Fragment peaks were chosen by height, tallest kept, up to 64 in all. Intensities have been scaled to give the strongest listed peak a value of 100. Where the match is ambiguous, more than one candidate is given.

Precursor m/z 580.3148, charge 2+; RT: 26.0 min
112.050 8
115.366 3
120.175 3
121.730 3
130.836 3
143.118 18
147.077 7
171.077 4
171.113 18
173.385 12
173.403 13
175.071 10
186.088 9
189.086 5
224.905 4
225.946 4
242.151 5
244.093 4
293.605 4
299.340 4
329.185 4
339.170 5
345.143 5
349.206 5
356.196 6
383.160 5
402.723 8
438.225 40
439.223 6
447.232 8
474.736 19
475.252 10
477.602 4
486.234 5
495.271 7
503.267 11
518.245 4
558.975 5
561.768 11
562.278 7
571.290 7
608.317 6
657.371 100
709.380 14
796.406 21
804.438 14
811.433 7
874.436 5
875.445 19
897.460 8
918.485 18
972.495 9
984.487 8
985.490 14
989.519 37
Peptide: AVANFPISGQR (99%)
Modifications: none; Chemical formula: C51H82N16O15; Mass error: +0.4 ppm; Cleavages seen: 5 of 10; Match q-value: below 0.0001; Source protein: Fumarate hydratase class II (fumC, A0A0D8FX52); Taxon: Ferrimicrobium acidiphilum; Neutral mass: 1158.615 Da; Residues the ladder does not order: A1-V2, P6-I7, S8-R11
Fragment matches:
447.232,y4
657.371,y6
329.185,y6++
804.438,y7
402.723,y7++
918.485,y8
989.519,y9
171.113,b2
242.151,b3
356.196,b4
503.267,b5
972.495,y9-NH3
339.170,b4-NH3
486.234,b5-NH3
143.118,a2
186.088,internal-AN
Looks chimeric with: SSSTSTSTATTK, 2+, precursor 579.78. Ions: b2 175.071, y7 709.380, y8 796.406, y9 897.460, y10 984.487

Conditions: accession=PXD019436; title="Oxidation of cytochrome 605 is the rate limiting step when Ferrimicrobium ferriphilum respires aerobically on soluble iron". The specimen is from Ferrimicrobium acidiphilum DSM 19497. Sample conditions: run type: fraction series; strain: DSM 19497; material: cells; fraction: basic reverse phase fraction 01. Protein cleavage by trypsin. The measurements used Orbitrap Fusion as the mass spectrometer and HCD for fragmentation.